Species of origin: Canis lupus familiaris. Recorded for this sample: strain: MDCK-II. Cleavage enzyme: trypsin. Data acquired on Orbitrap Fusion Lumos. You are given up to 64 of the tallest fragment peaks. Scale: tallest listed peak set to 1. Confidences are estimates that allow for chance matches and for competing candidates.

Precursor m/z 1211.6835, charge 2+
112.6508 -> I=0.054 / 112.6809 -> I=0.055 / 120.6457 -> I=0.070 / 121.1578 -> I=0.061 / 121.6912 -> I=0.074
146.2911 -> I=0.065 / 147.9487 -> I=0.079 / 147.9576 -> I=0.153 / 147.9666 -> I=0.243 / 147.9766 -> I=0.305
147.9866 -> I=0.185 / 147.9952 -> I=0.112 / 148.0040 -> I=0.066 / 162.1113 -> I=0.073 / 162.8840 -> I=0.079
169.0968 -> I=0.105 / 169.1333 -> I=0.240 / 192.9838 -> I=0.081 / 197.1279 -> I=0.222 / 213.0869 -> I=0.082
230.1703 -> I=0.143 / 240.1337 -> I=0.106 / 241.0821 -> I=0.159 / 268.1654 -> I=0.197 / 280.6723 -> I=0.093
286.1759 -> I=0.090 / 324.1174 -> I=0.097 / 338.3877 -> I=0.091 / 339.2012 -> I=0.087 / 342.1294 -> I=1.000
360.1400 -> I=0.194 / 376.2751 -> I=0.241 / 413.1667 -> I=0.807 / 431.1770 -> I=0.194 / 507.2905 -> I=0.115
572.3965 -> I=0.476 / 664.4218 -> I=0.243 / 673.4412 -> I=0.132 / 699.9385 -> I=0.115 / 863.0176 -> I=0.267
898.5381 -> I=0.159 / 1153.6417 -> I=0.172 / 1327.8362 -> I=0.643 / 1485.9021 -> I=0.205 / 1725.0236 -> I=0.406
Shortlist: {"(ac)-SETAPVAPAASAPAEK(tmt)TPVK(tmt)": "90%"}
Modifications: acetylation on the N-terminus, a TMT 6/10/11-plex tag on K16 and a TMT 6/10/11-plex tag on K20; Intensity explained: 69%; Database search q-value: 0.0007
Assigned peaks:
376.2751	y(1)+ +K(tmt)
572.3965	y(3)+ +PV
673.4412	y(4)+ +T
1327.8362	y(8)+
1485.9021	y(10)+ +SA
1725.0236	y(13)+ +PAA
863.0176	y(13)++
898.5381	y(14)++ +A
360.1400	b(3)+ +(ac)-SET
431.1770	b(4)+ +A
241.0821	b(2)-H2O+
342.1294	b(3)-H2O+
413.1667	b(4)-H2O+
169.0968	int. AP
169.1333	int. PV-CO
197.1279	int. PV
240.1337	int. APA
268.1654	int. APV
339.2012	int. APVA
507.2905	int. PVAPAA
230.1703	cleaved tag